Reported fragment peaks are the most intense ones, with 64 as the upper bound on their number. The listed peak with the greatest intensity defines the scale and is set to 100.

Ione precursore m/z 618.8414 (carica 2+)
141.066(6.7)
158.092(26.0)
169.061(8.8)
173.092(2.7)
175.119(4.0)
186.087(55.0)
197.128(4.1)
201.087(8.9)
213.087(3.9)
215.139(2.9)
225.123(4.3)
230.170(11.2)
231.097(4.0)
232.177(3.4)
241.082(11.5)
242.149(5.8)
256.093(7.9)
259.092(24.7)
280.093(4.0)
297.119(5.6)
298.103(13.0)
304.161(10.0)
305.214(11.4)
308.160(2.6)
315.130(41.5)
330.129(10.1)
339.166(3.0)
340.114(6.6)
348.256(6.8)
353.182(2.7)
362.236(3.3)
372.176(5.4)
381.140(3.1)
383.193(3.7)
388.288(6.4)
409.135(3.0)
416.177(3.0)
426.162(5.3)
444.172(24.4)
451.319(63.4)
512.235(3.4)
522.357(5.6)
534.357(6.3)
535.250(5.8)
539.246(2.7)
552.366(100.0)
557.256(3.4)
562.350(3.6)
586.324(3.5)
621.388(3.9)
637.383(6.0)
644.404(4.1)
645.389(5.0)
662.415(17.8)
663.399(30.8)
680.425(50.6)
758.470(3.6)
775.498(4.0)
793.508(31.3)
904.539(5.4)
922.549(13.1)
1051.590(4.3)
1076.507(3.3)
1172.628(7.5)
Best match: NAEELQTK(+304.21)
Conf.: 99%
Next best: none
Modifications: a TMTpro tag on K8
Error: +0.0 ppm
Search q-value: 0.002
Protein match: Apolipoprotein A-IV (Apoa4, P06728)
Residues: 248-255
Organism: Mus musculus
Residues whose order the peaks leave open: N1-A2
Peaks accounted for: 158.092 = a2, 169.061 = b2-NH3, 173.092 = int AE-CO, 186.087 = b2, 201.087 = int AE, 231.097 = int EE-CO, 241.082 = int EE-H2O, 242.149 = int LQ, 259.092 = int EE, 297.119 = b3-H2O, 298.103 = b3-NH3, 305.214 = whole tag, 315.130 = b3, 330.129 = int AEE, 372.176 = int EEL, 416.177 = a4, 426.162 = b4-H2O, 444.172 = b4, 451.319 = y1, 534.357 = y2-H2O, 539.246 = b5-H2O, 552.366 = y2, 557.256 = b5, 662.415 = y3-H2O, 663.399 = y3-NH3, 680.425 = y3, 775.498 = y4-H2O, 793.508 = y4, 904.539 = y5-H2O, 922.549 = y5, 1051.590 = y6

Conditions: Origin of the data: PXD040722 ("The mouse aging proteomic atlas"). Species: Mus musculus. Experimental condition: strain: C57BL/6J; genotype: wild type; mixed in run: ages 6, 15, 24 and 30 months. The proteins were cleaved with trypsin. Tandem mass spectra were obtained on Orbitrap Fusion Lumos.